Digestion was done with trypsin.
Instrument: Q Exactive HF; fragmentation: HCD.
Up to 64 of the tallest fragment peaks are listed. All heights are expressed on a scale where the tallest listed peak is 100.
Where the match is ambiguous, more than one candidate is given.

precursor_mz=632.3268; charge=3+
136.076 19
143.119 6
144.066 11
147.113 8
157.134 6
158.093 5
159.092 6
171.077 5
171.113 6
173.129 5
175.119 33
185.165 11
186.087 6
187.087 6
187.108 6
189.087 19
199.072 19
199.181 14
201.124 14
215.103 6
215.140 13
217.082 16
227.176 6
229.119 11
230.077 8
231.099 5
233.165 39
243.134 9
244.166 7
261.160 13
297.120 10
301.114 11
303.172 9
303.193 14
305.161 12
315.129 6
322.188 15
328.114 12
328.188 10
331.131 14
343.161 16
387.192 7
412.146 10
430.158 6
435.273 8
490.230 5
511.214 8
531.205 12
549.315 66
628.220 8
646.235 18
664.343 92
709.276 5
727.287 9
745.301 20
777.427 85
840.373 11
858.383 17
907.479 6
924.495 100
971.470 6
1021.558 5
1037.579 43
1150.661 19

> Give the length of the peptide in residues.
16 residues long.

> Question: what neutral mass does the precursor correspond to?
Evaluating 3 × (m/z − 1.00728) gives 1893.959 Da.

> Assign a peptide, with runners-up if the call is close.
DTEGQDVLLFIDNIFR
Confidence: 0.99

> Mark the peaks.
175.119 -> y1; 322.188 -> y2; 435.273 -> y3; 549.315 -> y4; 664.343 -> y5; 777.427 -> y6; 924.495 -> y7; 1037.579 -> y8; 1150.661 -> y9; 217.082 -> b2; 531.205 -> b5; 646.235 -> b6; 745.301 -> b7; 858.383 -> b8; 971.470 -> b9; 158.093 -> y1-NH3; 305.161 -> y2-NH3; 199.072 -> b2-H2O; 328.114 -> b3-H2O; 628.220 -> b6-H2O; 727.287 -> b7-H2O; 840.373 -> b8-H2O; 189.087 -> a2; 186.087 -> internal GQ; 187.108 -> internal DV-CO; 199.181 -> internal LL-CO; 201.124 -> internal ID-CO; 215.103 -> internal DV; 227.176 -> internal LL; 229.119 -> internal ID; 230.077 -> internal DN; 231.099 -> internal TE; 233.165 -> internal LF-CO; 261.160 -> internal LF; 297.120 -> internal EGQ-H2O; 301.114 -> internal GQD; 315.129 -> internal EGQ; 328.188 -> internal DVL; 343.161 -> internal QDV; 430.158 -> internal EGQD; 490.230 -> internal FIDN